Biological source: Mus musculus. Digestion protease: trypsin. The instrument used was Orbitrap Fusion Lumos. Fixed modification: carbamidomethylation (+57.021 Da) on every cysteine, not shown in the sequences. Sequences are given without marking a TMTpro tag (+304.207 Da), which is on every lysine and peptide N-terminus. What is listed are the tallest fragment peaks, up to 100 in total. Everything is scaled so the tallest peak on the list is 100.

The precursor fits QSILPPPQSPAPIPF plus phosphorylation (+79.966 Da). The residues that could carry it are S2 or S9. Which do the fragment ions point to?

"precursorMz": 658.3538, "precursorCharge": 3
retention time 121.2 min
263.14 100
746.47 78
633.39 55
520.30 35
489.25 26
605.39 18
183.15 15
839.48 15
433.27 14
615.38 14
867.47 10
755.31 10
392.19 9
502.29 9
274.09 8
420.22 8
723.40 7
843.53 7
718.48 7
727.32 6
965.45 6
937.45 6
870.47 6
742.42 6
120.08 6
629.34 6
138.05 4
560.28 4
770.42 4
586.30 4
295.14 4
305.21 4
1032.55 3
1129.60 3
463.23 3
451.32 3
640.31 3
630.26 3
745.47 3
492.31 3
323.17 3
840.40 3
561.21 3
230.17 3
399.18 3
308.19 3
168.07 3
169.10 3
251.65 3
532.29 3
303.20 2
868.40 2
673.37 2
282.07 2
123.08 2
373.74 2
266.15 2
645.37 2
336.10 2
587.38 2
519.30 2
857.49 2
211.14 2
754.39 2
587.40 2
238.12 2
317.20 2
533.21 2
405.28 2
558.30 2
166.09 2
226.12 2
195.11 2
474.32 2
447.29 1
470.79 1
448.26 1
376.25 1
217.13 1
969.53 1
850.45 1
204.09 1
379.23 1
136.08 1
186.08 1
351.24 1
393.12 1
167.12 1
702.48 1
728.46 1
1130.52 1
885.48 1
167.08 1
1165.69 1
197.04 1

The position is S9, as in QSILPPPQS(+79.97)PAPIPF. On the basis of b2 at 520.30, b3 at 633.39 and b4 at 746.47, the site that fits is S9, not S2.

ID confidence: firm
Fragment ions: 120.08: Imm-F; 166.09: y1; 167.12: internal PP-28; 169.10: internal PA; 183.15: internal LP-28; 195.11: internal PP; 211.14: internal LP; 226.12: internal PQ; 263.14: y2; 266.15: internal PAP; 305.21: tag ion; 323.17: internal PPQ; 336.10: internal S(+79.97)PA; 379.23: internal PAPI; 393.12: internal PQS(+79.97); 405.28: a1; 420.22: internal PPPQ; 433.27: b1; 492.31: a2; 502.29: b2-18; 520.30: b2; 561.21: internal PQS(+79.97)PA; 605.39: a3; 615.38: b3-18; 633.39: b3; 718.48: a4; 728.46: b4-18; 746.47: b4; 843.53: b5; 1032.55: y10-98; 1129.60: y11-98; 1130.52: y10; 1165.69: b8